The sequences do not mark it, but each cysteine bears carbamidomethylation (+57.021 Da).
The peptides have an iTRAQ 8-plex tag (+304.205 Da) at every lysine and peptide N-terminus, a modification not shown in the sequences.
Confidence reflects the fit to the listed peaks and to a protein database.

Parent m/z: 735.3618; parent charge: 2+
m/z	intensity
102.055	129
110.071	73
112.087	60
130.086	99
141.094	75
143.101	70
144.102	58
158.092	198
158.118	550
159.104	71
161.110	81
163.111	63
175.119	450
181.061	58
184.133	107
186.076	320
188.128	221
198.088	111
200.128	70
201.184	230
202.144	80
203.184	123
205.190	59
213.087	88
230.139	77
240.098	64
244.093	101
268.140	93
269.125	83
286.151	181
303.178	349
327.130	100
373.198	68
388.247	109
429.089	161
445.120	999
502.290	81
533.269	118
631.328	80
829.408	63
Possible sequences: {"M[Oxidation]NELETEQR": "90%"}
Molecular formula: C52[13C]7H100N17[15N]O23S; Calculated mass: 1468.7135 Da; Mass error: -3.0 ppm; Matched intensity: 27%
Assignments: y1 175.119 | y2 303.178 | y4 533.269 | y1-NH3 158.092 | y2-NH3 286.151 | b2-CH4SO 502.290 | b3-CH4SO 631.328 | imm(E) 102.055 | imm(R-NH3) 112.087

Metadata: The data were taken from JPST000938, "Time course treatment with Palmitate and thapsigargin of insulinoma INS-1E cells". Source species: Rattus rattus. Experimental condition: material: INS-1E insulinoma cells; strain: INS-1E. Proteins were cut into peptides with trypsin. Tandem mass spectra were obtained on LTQ Orbitrap Velos by means of HCD fragmentation.